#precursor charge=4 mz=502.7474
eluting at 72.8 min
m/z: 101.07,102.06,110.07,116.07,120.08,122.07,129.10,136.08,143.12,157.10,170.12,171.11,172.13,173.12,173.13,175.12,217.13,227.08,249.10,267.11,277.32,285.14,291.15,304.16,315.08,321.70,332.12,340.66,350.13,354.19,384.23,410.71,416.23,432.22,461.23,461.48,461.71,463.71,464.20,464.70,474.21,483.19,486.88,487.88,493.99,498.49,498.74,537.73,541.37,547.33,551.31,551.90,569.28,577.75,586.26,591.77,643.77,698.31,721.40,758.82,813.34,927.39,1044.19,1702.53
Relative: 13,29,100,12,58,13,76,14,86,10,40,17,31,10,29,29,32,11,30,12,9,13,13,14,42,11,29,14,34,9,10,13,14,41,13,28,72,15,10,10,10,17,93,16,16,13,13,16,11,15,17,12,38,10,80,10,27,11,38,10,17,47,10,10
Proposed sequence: KLIHTEDPFNDEHQER
Assignment confidence: 99%
Not ruled out: none
Mods: none | Elemental formula: C86H130N26O30 | Monoisotopic mass: 2006.9446 Da | Share of listed intensity explained: 39% | Bond coverage: 12 of 15 | Source protein: Ubinuclein-2 (UBN2, Q6ZU65) | Location: 158-173 | Organism: Homo sapiens | Precursor neutral mass: 2006.960 Da | Order not fixed by the main ion series: K1-I3, T5-E6
Identified fragments: Q immonium at 101.07 | E immonium at 102.06 | H immonium at 110.07 | F immonium at 120.08 | y(1) at 175.12 | y(4)^2+ at 285.14 | y(2) at 304.16 | y(5)-H2O^2+ at 340.66 | b(7)-NH3^2+ at 410.71 | y(3) at 432.22 | y(7)^2+ at 464.20 | int. HTED at 483.19 | prec-NH3^4+ at 498.49 | prec-NH3^4+ 13C at 498.74 | y(8)^2+ at 537.73 | y(13)^3+ at 551.90 | y(4) at 569.28 | y(9)^2+ at 586.26 | y(10)^2+ at 643.77 | y(5) at 698.31 | y(12)^2+ at 758.82 | y(6) at 813.34 | y(7) at 927.39

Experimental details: The analysed material came from Homo sapiens. Experimental condition: material: cultured cells; method: SILAC triplex (light, medium, heavy), Q Exactive HCD DDA; mixed cell types: embryonic stem cells, embryonic stem cell-derived MSC, bone marrow-derived MSC; extract: chromatin-bound protein fraction; fraction: 3. The sample was digested using trypsin. Spectra were acquired by HCD fragmentation.